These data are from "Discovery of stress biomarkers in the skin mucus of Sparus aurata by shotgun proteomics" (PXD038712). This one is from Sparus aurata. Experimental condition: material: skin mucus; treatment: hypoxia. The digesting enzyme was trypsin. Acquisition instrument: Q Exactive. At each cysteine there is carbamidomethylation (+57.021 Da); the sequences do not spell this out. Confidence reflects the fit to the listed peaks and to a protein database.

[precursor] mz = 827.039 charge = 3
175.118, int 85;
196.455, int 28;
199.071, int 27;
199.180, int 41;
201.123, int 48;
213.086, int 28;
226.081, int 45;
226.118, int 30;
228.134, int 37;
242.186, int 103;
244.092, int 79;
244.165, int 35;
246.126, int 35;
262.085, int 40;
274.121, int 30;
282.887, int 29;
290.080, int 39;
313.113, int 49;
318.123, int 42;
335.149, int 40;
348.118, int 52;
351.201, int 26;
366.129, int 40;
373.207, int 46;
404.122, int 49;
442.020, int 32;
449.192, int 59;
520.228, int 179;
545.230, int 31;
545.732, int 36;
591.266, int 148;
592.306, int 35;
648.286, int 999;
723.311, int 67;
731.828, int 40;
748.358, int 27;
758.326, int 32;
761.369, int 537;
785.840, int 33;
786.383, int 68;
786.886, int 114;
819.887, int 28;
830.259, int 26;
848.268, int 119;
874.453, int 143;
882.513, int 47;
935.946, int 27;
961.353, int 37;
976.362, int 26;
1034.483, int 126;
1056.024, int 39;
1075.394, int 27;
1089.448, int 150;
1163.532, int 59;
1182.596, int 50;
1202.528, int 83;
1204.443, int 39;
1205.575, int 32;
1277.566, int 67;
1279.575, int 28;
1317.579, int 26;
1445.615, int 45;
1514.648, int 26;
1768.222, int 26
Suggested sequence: LKPDGSSCEDINECLLGAANCR (almost certain)
Chemical formula: C98H163N31O38S3
Monoisotopic mass: 2478.0937 Da
Bond coverage: 13 of 21
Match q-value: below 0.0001
Neutral mass: 2478.095 Da
Interpreted peaks:
mz,ion
175.12,y1
213.09,int PD
226.08,int NE-H2O
228.13,int IN
242.19,b2
244.09,int NE
246.13,int CL-CO
262.09,int CE-CO
274.12,int CL
290.08,int CE
318.12,y2-NH3
335.15,y2
404.12,int NEC
449.19,y3
520.23,y4
545.23,b10^2
545.73,b10^2 13C
591.27,y5
648.29,y6
723.31,b13^2
761.37,y7
874.45,y8
1034.48,y9
1089.45,b10
1163.53,y10
1202.53,b11
1277.57,y11
1445.62,b13